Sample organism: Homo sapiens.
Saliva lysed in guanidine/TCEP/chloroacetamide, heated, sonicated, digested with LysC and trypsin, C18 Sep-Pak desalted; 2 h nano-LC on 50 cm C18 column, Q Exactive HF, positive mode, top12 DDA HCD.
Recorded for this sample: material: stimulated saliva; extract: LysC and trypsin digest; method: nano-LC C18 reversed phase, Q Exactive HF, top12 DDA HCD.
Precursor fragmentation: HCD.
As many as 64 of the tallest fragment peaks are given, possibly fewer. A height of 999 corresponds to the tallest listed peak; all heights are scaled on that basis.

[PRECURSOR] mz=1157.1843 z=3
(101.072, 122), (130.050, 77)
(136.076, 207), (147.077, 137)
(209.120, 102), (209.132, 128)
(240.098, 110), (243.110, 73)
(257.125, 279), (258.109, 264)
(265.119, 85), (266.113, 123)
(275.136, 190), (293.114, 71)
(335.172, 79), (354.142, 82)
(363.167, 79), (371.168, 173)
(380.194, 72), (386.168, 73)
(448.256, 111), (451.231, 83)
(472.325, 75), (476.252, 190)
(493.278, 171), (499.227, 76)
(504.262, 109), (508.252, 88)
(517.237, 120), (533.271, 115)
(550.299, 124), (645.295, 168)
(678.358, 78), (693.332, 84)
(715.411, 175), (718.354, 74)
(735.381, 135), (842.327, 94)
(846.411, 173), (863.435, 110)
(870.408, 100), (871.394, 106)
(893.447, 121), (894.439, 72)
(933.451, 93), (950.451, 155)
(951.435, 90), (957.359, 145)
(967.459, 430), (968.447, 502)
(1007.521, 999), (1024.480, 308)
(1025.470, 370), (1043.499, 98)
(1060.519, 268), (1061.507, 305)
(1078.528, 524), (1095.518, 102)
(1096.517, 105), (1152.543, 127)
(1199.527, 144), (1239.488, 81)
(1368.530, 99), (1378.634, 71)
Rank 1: QGPPLGGQQSQPSAGDGNQDDGPQ(+0.98)QGPPQQGGQQQ
Estimated probability: 40%
Could also be: QGPPLGGQQSQPSAGDGN(+0.98)QDDGPQQGPPQQGGQQQ, 20%; QGPPLGGQQSQPSAGDGNQ(+0.98)DDGPQQGPPQQGGQQQ, 10%; QGPPLGGQQSQPSAGDGNQDDGPQQGPPQQGGQQQ with an M+1 precursor, 5%
Peaks accounted for (top candidate):
101.07,a1
130.05,y1-17
147.08,y1
243.11,internal NQ
257.13,y2-18
258.11,y2-17
266.11,b3-17
275.14,y2
363.17,b4-17
371.17,internal GGQQ
380.19,b4
386.17,y3-17
451.23,internal PPQQ
476.25,b5-17
493.28,b5
508.25,internal PPQQG
517.24,y5
533.27,b6-17
550.30,b6
645.30,y6
718.35,b8-17
735.38,b8
846.41,b9-17
863.44,b9
870.41,y8
933.45,b10-17
967.46,y9
1024.48,y10
1060.52,b11-18
1061.51,b11-17
1078.53,b11
1152.54,y11
1378.63,y13